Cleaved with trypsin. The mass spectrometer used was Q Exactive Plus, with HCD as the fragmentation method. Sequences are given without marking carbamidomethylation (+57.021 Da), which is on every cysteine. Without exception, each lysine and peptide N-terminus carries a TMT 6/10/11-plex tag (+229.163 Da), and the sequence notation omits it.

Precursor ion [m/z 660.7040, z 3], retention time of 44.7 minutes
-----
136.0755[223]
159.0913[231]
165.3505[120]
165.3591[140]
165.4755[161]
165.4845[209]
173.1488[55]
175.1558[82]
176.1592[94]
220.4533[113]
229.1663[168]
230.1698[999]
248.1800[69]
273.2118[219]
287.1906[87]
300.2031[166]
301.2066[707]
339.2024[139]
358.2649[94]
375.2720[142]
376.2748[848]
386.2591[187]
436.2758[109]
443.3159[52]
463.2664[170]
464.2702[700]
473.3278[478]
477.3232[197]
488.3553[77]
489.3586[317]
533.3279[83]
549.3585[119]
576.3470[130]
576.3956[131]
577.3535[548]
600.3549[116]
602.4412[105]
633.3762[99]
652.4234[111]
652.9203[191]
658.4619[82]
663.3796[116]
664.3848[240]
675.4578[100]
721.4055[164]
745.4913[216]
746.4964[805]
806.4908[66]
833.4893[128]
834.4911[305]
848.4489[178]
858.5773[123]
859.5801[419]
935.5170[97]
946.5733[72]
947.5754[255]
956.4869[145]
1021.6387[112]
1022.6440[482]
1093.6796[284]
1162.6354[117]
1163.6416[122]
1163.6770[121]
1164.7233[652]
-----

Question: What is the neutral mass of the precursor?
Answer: 1979.090 Da, found by subtracting 1.00728 from the m/z and multiplying the difference by 3.

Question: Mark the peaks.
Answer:
136.0755  immonium Y
159.0913  immonium W
230.1698  tag ion
273.2118  a1
301.2066  b1
358.2649  y1-18
376.2748  y1
443.3159  a3
477.3232  y2
576.3956  y3
600.3549  b4
675.4578  y4
956.4869  b8

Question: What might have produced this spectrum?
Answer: AGIEPSGDWYVVTK
How sure: high

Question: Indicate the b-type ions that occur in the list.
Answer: b1, b4 and b8.

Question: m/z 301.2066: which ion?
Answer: The peak at m/z 301.2066 belongs to b1, i.e. the first residue (A), charge 1+.